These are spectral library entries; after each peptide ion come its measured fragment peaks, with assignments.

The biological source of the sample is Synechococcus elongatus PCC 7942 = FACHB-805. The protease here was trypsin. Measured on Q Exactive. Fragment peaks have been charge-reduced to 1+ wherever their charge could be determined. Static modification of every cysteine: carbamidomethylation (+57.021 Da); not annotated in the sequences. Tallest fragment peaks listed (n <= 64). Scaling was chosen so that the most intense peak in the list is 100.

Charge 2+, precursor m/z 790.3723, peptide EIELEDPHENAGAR
-----
110.072   13.0 = immonium H
111.867   2.5
118.939   2.8
128.371   2.7
129.065   5.2 = int. AG
136.076   12.5
140.959   5.4
149.831   3.2
175.118   13.5 = y(1)
197.128   20.5
215.139   58.2 = a(2)
225.124   21.3 = b(2)-18
235.119   11.3 = int. PH
243.134   36.5 = b(2)
354.166   25.4 = b(3)-18
368.759   4.4
372.178   21.8 = b(3)
373.207   21.9
501.129   5.2
529.761   5.2
560.279   7.0
617.302   8.9 = y(6)
636.719   7.2
710.360   6.6
851.411   100.0 = y(8)
966.449   7.5 = y(9)
1095.474   15.4 = y(10)
1490.834   6.5
1512.663   6.2
-----
Confidence in the match: near certain, 99%

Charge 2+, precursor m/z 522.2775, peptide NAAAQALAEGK
-----
112.087   4.5
113.071   3.8
115.087   2.9 = int. AA-28
127.087   7.5
129.102   11.6 = y(1)-18
130.086   3.6 = y(1)-17
136.076   10.0
141.066   9.4
141.102   3.0
142.086   8.0
143.081   3.3 = int. AA
147.113   8.3 = y(1)
158.092   27.2 = a(2)
159.076   5.1 = int. EG-28
169.061   3.6 = b(2)-17
169.097   8.2
175.119   3.3
186.041   4.9
186.087   23.6 = b(2)
187.073   6.1 = int. EG
187.108   100.0 = y(2)-17
198.088   4.0
200.103   4.6 = int. AQ
204.134   9.9 = y(2)
215.103   18.5
218.031   7.8
235.144   2.8
240.098   5.8 = b(3)-17
257.120   24.1
260.197   12.1
261.155   9.8
263.103   3.3
271.140   6.7 = int. AAQ
311.109   3.3
315.166   5.1 = y(3)-18
330.130   11.2
333.177   7.7 = y(3)
341.066   3.7
342.177   4.5 = int. AAAQ
344.192   5.5
359.077   3.2
387.109   2.9
404.214   11.8 = y(4)
405.154   2.9
408.190   8.7
446.272   3.7
507.257   6.0
517.298   6.5 = y(5)
544.185   8.4
560.124   3.7
571.253   10.6
578.293   5.9
588.335   11.0 = y(6)
618.139   3.6
642.290   9.2
649.329   5.0
699.370   4.6 = y(7)-17
713.326   6.0
716.394   5.5 = y(7)
764.357   15.4
787.431   14.4 = y(8)
828.354   14.9
858.466   14.1 = y(9)
939.488   5.5
-----
Confidence in the match: near certain, 99%

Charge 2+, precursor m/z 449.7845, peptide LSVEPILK
-----
113.060   5.2
115.076   7.5
121.102   3.5
123.080   9.8
125.107   8.2
128.107   3.3
129.102   12.7 = y(1)-18
130.086   9.1 = y(1)-17
139.075   5.0
144.048   4.5
147.113   20.9 = y(1)
149.023   2.6
151.075   2.5
153.091   3.0
155.118   8.0
157.133   5.1
159.113   18.3 = int. SV-28
167.071   3.3
167.106   4.0
169.085   4.9
173.128   49.9 = a(2)
175.119   20.0
181.086   2.6
183.077   4.6
183.149   29.6 = int. PI-28
185.117   6.7
187.108   13.7 = int. SV
195.102   3.1
199.097   2.9
200.103   5.0
201.123   41.1 = b(2)
205.085   3.3
207.100   5.4
210.025   10.3
211.144   30.2 = int. PI
213.003   3.1
221.030   19.7
221.078   3.7
229.118   11.9 = int. VE
251.125   10.2
260.197   36.8 = y(2)
265.104   3.8
267.120   7.4
268.165   7.4
282.181   8.5 = b(3)-18
290.146   6.4
294.181   5.3
296.160   12.1
316.148   2.9 = int. SVE
324.228   22.4 = int. PIL
326.172   5.6 = int. VEP
403.230   20.0
407.266   2.6
413.204   4.5 = int. SVEP
470.333   100.0 = y(4)
526.286   3.1 = b(5)
531.288   13.5
581.365   23.0 = y(5)-18
599.372   17.0 = y(5)
602.328   23.8
698.445   36.4 = y(6)
785.478   75.2 = y(7)
795.454   2.9
891.391   2.6
-----
Confidence in the match: near certain, 99%

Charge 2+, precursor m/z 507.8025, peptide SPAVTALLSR
-----
111.044   5.7
113.060   14.2
115.021   3.9
115.075   9.8
120.081   7.9
121.101   4.4
123.080   20.5
127.086   28.0
129.102   9.6
130.459   4.0
131.070   10.3
134.993   4.6
137.096   8.9
140.143   13.4
141.102   4.7
143.118   7.0
154.056   3.5
157.097   27.4 = a(2)
160.042   4.6
161.096   5.0
165.091   4.5
167.070   4.5
167.107   5.0
169.086   25.0
169.098   10.5
175.119   14.4 = y(1)
178.052   6.3
179.106   20.4
185.093   36.2 = b(2)
187.144   13.6
197.118   5.4
207.102   18.2
210.026   20.3
214.746   6.0
219.138   8.6
223.096   7.6
223.131   5.9
225.112   61.9
237.110   5.4
240.093   5.3
241.725   6.2
243.105   3.1
243.123   50.8
249.111   9.8
251.124   9.4
256.129   50.5 = b(3)
263.089   16.6
265.104   40.8
267.120   13.7
277.106   15.0
279.119   19.8
307.115   17.0
314.866   9.2
337.883   100.0
355.196   6.4 = b(4)
408.853   5.8
413.859   34.7
488.314   7.3 = y(4)
660.403   61.7 = y(6)
759.471   19.4 = y(7)
819.824   7.9
830.505   19.7 = y(8)
-----
Confidence in the match: near certain, 99%